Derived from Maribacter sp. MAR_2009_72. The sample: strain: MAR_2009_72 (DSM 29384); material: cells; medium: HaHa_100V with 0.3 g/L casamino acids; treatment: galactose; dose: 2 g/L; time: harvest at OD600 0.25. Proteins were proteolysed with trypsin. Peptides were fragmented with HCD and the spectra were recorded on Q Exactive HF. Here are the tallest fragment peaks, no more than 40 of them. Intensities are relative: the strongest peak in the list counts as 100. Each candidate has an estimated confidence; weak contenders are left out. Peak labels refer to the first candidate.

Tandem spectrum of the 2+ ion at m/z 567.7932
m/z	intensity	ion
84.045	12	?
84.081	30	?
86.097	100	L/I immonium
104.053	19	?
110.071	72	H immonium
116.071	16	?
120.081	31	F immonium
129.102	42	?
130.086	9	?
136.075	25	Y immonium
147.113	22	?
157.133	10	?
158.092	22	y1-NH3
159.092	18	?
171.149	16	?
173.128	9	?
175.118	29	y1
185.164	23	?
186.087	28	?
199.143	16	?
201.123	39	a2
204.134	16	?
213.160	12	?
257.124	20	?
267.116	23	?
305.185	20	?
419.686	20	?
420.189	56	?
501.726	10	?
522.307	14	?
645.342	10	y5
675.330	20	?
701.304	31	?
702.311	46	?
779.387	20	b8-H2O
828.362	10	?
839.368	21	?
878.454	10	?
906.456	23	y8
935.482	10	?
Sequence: DLGGFAVHYR
Confidence: 50%
Could also be: AEESVWKTGK 10%
The evidence is split between these peptides.
Measured neutral mass: 1133.572 Da